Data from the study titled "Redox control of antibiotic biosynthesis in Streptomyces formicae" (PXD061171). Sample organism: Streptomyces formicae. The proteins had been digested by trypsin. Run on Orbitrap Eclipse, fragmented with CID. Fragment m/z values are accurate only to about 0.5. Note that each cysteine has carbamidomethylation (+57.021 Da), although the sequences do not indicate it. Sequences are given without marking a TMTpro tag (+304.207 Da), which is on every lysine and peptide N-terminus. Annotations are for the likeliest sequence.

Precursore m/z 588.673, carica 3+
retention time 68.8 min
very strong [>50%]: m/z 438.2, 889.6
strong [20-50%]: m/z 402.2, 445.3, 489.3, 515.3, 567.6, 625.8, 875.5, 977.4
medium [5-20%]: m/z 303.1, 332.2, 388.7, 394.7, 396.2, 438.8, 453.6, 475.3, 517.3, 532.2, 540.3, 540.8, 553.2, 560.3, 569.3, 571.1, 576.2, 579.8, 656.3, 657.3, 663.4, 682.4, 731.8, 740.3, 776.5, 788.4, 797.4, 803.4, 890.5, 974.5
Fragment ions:
332.2 → y3++ or b4++
388.7 → b5++
438.2 → y5++
445.3 → b6++ or b2-H2O
663.4 → y3 or b4
776.5 → b5
875.5 → y5
889.6 → b6
890.5 → b6 isotope
Leading candidate: GTAELLPDPDK
Probability correct: 0.90
Modifications: only the fixed ones | Molecular formula: C66[13C]14H132N14[15N]4O25 | Monoisotopic mass: 1762.9962 Da | Share of listed intensity explained: 40% | From protein: Putative oxidoreductase (KY5_6139, A0A291QI11) | Position in protein: 84-94 | Precursor neutral mass: 1762.997 Da